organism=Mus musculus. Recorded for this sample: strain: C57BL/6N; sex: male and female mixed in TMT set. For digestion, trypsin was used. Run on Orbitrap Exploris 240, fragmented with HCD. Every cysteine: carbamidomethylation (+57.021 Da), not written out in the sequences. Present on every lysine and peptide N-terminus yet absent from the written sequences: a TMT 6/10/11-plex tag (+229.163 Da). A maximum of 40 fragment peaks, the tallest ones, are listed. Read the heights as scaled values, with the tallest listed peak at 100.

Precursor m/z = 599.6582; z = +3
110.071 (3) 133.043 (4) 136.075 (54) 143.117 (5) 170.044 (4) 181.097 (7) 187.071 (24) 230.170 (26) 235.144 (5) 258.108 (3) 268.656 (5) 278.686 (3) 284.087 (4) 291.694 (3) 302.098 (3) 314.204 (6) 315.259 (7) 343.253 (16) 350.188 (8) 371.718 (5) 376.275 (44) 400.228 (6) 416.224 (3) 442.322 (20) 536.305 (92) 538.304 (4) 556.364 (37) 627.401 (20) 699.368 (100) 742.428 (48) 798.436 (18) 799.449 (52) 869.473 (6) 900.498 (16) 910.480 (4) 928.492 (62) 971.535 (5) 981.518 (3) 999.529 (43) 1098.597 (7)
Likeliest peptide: LVNADGEAVYCK
Assignment confidence: 99%
PTMs: only the fixed ones | Chemical formula: C73[13C]8H131N17[15N]2O24S | Share of listed intensity explained: 93% | Bond coverage: 11 of 11 | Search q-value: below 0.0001 | Source protein: Catalase (Cat, P24270) | Taxon: Mus musculus | Residues the ladder does not order: none
What each peak is: 376.275 is y_1; 536.305 is y_2; 268.656 is y_2²⁺; 699.368 is y_3; 350.188 is y_3²⁺; 798.436 is y_4; 869.473 is y_5; 343.253 is b_1; 442.322 is b_2; 556.364 is b_3; 627.401 is b_4; 742.428 is b_5; 799.449 is b_6; 928.492 is b_7; 999.529 is b_8; 1098.597 is b_9; 910.480 is b_7-H2O; 981.518 is b_8-H2O; 315.259 is a_1; 900.498 is a_7; 971.535 is a_8; 187.071 is int(AD); 258.108 is int(GEA); 284.087 is int(DGE-H2O); 302.098 is int(DGE); 133.043 is immonium C(cam); 136.075 is immonium Y; 230.170 is whole tag